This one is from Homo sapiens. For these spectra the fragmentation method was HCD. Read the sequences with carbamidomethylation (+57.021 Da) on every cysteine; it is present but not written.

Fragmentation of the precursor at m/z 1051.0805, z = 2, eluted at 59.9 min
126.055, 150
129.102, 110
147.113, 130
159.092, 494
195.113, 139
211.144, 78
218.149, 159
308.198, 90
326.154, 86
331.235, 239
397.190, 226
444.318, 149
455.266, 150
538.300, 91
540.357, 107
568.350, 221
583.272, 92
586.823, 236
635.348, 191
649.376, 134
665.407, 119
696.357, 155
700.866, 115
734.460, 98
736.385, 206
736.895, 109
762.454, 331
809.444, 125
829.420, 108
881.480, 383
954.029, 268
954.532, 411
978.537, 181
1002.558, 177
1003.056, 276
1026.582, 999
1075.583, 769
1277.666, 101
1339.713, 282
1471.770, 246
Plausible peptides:
1) PPPPLFLPTDPPMAWLLAK: 99%
Modified residues: none
Calculated monoisotopic mass: 2100.1482 Da
Precursor mass error: -0.8 ppm
Matched intensity: 76%
Source protein: Polyunsaturated fatty acid lipoxygenase ALOX15 (ALOX15, P16050)
Position in protein: 326-344
Taxon: Homo sapiens
Residues whose order the peaks leave open: P3-F6, P8-D10, P11-A14
Ions assigned:
126.055, 150 (n/a)
129.102, 110 (y1-H2O)
147.113, 130 (y1)
159.092, 494 (imm. W)
195.113, 139 (b2)
211.144, 78 (PL internal)
218.149, 159 (y2)
308.198, 90 (PPL internal)
326.154, 86 (PPM internal)
331.235, 239 (y3)
397.190, 226 (PPMA internal)
444.318, 149 (y4)
455.266, 150 (PPLF internal)
538.300, 91 (n/a)
540.357, 107 (n/a)
568.350, 221 (PPLFL internal)
583.272, 92 (PPMAW internal)
586.823, 236 (n/a)
635.348, 191 (n/a)
649.376, 134 (b6)
665.407, 119 (PPPLFL internal)
696.357, 155 (PPMAWL internal)
700.866, 115 (n/a)
734.460, 98 (a7)
736.385, 206 (n/a)
736.895, 109 (n/a)
762.454, 331 (b7)
809.444, 125 (n/a)
829.420, 108 (n/a)
881.480, 383 (n/a)
954.029, 268 (y17++)
954.532, 411 (y17++ isotope)
978.537, 181 (n/a)
1002.558, 177 (y18++)
1003.056, 276 (y18++ isotope)
1026.582, 999 (y9)
1075.583, 769 (b10)
1277.666, 101 (n/a)
1339.713, 282 (y12)
1471.770, 246 (b14)